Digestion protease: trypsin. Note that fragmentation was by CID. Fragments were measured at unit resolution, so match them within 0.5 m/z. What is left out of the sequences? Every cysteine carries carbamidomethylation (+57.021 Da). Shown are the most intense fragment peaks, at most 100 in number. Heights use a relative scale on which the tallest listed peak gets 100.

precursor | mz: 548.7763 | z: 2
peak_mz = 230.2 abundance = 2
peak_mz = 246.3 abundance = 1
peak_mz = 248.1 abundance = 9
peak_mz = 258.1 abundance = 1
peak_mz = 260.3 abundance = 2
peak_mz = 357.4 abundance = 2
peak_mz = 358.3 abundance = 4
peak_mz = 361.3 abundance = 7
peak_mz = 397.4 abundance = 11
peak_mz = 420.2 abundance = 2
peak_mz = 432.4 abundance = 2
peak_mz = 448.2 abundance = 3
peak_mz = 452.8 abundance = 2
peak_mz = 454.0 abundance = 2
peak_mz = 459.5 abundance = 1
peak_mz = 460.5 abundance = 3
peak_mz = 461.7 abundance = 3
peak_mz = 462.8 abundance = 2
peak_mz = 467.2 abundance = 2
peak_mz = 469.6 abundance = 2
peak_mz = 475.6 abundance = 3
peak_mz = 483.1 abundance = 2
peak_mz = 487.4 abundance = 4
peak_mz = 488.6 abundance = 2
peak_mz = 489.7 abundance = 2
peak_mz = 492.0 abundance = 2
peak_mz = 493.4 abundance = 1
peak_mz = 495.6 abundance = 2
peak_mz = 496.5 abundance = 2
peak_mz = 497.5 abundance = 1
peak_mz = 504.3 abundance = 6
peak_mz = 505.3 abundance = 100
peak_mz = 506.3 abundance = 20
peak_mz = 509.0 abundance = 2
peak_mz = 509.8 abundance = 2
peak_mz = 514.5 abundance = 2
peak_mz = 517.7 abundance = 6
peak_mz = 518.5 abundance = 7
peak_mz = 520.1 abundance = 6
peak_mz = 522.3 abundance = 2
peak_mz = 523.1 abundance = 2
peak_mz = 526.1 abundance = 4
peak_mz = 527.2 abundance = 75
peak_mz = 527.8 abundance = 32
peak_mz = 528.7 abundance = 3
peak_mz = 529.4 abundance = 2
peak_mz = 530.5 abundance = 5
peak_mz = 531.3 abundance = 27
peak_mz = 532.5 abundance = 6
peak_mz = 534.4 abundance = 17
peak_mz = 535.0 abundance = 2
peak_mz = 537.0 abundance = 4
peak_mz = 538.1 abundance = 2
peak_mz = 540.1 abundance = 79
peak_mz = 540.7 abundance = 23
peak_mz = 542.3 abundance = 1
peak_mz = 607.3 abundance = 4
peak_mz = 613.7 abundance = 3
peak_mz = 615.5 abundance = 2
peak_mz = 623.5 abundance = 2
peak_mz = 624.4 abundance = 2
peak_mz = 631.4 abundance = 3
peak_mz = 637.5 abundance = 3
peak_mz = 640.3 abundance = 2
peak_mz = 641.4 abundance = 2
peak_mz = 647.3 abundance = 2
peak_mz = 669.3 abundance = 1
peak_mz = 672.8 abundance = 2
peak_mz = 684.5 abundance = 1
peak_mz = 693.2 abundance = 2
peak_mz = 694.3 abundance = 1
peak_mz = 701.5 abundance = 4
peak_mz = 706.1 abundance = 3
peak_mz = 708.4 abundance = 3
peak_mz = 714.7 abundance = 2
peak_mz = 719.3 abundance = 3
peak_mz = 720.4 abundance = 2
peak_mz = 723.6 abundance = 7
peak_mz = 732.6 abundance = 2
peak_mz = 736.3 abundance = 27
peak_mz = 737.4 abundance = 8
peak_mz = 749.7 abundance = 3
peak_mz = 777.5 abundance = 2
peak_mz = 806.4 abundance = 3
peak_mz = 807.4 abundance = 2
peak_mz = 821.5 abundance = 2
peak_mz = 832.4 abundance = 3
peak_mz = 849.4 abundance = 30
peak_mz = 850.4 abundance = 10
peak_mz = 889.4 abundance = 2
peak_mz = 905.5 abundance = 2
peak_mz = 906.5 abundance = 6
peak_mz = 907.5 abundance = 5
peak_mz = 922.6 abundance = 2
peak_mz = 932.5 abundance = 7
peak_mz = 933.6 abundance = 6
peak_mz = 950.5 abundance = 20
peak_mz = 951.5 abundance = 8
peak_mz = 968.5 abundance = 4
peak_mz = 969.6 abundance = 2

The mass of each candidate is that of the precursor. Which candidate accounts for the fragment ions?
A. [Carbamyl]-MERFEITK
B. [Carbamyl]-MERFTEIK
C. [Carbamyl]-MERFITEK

Answer: A
Compare the matched b and y ions: 12 for A, 10 for B and 10 for C.

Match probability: 85%
Peak labels: 248.1 -> y2 +TK, 361.3 -> y3 +I, 397.4 -> y6 2+ +RFE, 607.3 -> b4, 736.3 -> b5 +E, 849.4 -> b6 +I, 950.5 -> b7 +T, 230.2 -> y2-H2O, 719.3 -> b5-NH3, 832.4 -> b6-NH3, 932.5 -> b7-H2O, 540.1 -> precursor-H2O 2+, 540.7 -> precursor-NH3 2+, 720.4 -> b5-NH3 13C, 737.4 -> b5 13C, 850.4 -> b6 13C, 951.5 -> b7 13C